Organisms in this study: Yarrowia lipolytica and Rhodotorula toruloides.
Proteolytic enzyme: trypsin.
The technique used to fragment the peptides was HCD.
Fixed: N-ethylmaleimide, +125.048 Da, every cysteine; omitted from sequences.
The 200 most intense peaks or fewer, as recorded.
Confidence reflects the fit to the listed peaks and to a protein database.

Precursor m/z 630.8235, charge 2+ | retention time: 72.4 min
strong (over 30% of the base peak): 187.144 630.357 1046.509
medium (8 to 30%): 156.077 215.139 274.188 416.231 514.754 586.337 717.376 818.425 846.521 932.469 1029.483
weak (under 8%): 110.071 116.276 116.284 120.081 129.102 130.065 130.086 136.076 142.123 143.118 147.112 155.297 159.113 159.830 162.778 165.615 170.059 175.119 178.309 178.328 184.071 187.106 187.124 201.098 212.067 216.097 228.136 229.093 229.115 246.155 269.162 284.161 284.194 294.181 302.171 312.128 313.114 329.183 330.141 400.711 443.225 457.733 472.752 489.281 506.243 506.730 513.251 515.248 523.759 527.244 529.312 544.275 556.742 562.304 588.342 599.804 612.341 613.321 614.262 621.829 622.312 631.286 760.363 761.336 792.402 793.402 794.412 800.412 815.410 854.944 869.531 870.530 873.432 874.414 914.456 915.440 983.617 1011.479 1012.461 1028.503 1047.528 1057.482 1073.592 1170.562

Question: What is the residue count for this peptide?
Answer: Length: 11 residues.

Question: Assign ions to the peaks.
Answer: 156.077 is y1 +H, 269.162 is y2 +L, 416.231 is y3 +F, 529.312 is y4 +L, 586.337 is y5 +G, 717.376 is y6 +M, 818.425 is y7 +T, 932.469 is y8 +N, 1046.509 is y9 +N, 523.759 is y9++, 215.139 is b2 +TI, 329.183 is b3 +N, 443.225 is b4 +N, 544.275 is b5 +T, 800.412 is y7-H2O, 400.711 is y7-H2O++, 914.456 is y8-H2O, 915.440 is y8-NH3, 457.733 is y8-H2O++, 1028.503 is y9-H2O, 1029.483 is y9-NH3, 514.754 is y9-H2O++, 515.248 is y9-NH3++, 527.244 is b5-NH3, 187.144 is a2, 622.312 is parent-NH3++, 201.098 is int. NN-CO, 216.097 is int. NT, 228.136 is int. IN, 229.093 is int. NN, 312.128 is int. NNT-H2O, 330.141 is int. NNT, 110.071 is imm H, 120.081 is imm F

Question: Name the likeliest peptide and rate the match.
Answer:
#1 TINNTMGLFLH [firm]

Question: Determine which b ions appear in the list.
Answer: b2, b3, b4 and b5.

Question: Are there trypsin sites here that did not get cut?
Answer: No missed cleavages.

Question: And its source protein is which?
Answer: BY PROTMAP: gi|472580437|gb|EMS18237.1| delta-12 fatty acid desaturase [Rhodosporidium toruloides NP11] gi|647395144|emb|CDR36347.1| RHTO0S02e00760g1_1 [Rhodosporidium toruloides] (FGENESH: predicted gene_1.422, A0A0K3CBP2, Rhodotorula toruloides), residues 151 to 161.